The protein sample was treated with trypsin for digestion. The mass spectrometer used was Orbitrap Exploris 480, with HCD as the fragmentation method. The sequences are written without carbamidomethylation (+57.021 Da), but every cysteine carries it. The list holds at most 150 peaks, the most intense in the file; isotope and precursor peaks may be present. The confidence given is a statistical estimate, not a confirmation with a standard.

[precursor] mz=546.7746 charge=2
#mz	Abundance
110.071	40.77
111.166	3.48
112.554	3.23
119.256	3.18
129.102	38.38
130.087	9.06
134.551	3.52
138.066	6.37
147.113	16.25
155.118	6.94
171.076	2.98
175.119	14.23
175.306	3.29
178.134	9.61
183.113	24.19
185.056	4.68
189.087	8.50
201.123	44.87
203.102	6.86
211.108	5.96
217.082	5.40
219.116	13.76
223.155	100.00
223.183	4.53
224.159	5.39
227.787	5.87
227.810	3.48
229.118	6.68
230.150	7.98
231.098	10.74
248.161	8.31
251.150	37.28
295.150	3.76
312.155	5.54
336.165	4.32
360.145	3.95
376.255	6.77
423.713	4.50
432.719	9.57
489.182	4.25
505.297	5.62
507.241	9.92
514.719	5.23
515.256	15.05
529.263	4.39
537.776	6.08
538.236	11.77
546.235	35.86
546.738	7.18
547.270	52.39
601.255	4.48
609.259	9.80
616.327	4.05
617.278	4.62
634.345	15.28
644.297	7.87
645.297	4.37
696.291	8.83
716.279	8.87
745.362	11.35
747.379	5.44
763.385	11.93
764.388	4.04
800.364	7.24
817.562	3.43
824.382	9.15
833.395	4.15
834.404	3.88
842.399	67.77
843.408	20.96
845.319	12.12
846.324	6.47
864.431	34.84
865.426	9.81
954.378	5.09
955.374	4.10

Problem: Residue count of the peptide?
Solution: It has 9 residues.

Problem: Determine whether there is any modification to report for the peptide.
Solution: No modifications to list.

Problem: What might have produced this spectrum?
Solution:
1) EVTEEEKTK | 99%

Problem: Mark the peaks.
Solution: [(147.113, "y1"), (248.161, "y2"), (376.255, "y3"), (505.297, "y4"), (634.345, "y5"), (763.385, "y6"), (864.431, "y7"), (432.719, "y7²⁺"), (229.118, "b2"), (129.102, "y1-H2O"), (130.087, "y1-NH3"), (230.150, "y2-H2O"), (616.327, "y5-H2O"), (745.362, "y6-H2O"), (423.713, "y7-H2O²⁺"), (211.108, "b2-H2O"), (312.155, "b3-H2O"), (201.123, "a2"), (537.776, "precursor-H2O²⁺"), (489.182, "internal-TEEE"), (764.388, "y6 M+1")]

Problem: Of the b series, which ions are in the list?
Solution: b2.